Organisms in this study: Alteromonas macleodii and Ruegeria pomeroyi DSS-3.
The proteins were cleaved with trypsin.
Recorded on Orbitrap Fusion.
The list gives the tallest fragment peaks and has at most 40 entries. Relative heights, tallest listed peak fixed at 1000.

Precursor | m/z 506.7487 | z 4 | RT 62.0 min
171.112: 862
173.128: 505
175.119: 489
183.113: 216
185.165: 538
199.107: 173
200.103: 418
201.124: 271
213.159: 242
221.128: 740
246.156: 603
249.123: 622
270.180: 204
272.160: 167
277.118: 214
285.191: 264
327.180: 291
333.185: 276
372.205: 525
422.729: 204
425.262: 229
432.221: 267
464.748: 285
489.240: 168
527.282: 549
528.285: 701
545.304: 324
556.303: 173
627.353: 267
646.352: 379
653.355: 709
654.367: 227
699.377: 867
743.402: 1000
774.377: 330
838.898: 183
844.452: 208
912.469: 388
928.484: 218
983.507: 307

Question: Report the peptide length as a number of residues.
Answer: Residue count: 18.

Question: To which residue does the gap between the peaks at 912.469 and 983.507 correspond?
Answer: The distance between the peaks is 71.038, which fits the residue mass of alanine (A), 71.037.

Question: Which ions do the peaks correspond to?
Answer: 175.12: y1, 425.26: y3, 556.30: y4, 653.36: y5, 327.18: y5++, 912.47: y8, 983.51: y9, 774.38: y14++, 838.90: y15++, 201.12: b2, 183.11: b2-H2O, 173.13: a2

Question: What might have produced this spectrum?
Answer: VTFEGQQNHAGTTPMHLR
ID confidence: confident, 99%
Also possible: none found

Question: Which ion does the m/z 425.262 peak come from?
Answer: You are looking at y3 at m/z 425.262, which corresponds to the last 3 residues (HLR), charge 1+.

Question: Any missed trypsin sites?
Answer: There are none.

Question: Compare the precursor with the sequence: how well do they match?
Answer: Using the theoretical m/z of 506.7496, one obtains an error of -1.8 ppm.

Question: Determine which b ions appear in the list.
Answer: b2.